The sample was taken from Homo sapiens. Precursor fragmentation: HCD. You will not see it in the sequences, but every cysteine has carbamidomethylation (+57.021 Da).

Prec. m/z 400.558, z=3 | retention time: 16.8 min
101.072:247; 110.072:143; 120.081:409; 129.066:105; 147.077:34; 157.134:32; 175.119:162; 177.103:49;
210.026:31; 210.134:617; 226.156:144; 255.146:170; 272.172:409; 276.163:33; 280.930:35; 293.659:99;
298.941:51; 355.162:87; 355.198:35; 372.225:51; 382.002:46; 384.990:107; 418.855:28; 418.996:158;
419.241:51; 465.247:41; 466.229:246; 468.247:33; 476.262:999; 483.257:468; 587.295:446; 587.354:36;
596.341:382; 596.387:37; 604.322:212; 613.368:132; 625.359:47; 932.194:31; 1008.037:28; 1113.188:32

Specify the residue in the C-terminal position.
The residue is arginine (R).

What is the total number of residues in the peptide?
10 residues long.

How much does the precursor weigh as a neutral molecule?
The neutral mass is 1198.652 Da, from (m/z − 1.00728) × 3.

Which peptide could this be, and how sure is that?
KPEQLQGFPR
Confidence: very strong, 99%

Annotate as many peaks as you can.
- Q immonium, 101.072
- F immonium, 120.081
- y1, 175.119
- b2, 226.156
- y2-NH3, 255.146
- y2, 272.172
- int PEQ, 355.162
- b3, 355.198
- y3, 419.241
- b4-H2O, 465.247
- b4-NH3, 466.229
- int PEQL, 468.247
- y4, 476.262
- b4, 483.257
- y5-NH3, 587.295
- b5, 596.341
- y5, 604.322

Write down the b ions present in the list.
b2, b3, b4 and b5.

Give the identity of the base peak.
The ion y4 accounts for m/z 476.262: the last 4 residues (GFPR), charge 1+.

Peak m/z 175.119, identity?
The ion at m/z 175.119 is y1, corresponding to the last residue (R), charge 1+.

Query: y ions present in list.
y1, y2, y3, y4 and y5.